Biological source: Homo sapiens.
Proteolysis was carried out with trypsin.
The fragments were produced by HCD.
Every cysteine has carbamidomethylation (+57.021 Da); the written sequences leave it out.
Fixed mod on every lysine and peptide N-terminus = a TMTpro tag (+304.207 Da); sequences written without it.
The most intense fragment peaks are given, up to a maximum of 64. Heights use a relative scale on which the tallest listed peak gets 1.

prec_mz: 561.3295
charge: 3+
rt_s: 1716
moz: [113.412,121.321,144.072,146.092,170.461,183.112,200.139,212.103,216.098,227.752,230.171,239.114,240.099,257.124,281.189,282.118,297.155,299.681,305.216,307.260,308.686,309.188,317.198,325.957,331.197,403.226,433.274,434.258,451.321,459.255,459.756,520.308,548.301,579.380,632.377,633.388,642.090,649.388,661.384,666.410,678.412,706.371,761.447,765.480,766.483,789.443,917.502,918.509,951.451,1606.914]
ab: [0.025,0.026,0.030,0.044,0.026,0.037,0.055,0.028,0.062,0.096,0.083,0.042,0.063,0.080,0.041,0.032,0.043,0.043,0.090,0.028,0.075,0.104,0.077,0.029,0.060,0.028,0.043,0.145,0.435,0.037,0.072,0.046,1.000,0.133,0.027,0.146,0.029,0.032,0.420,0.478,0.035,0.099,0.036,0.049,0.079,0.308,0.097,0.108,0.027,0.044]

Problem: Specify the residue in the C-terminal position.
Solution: Lysine, K.

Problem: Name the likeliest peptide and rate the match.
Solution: ENIQQVSQK
Probability correct: 99%

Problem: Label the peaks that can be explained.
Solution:
b2 548.301
y3 666.410
y1 451.321
b3 661.384
b4 789.443
a3 633.388
b1 434.258
y2 579.380
b5 M+1 918.509
b5 917.502
whole tag 305.216
int QQ 257.124
int SQ 216.098
y4 765.480
a2 520.308
a4 761.447
y3-NH3 649.388

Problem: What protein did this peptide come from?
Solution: Oxidation resistance protein 1 (OXR1, Q8N573), residues 520 to 528.

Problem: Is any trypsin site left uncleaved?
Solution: No missed cleavages.

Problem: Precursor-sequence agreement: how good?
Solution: Theory gives m/z 561.3291; the error is then +0.6 ppm.

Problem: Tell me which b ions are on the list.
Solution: b1, b2, b3, b4 and b5.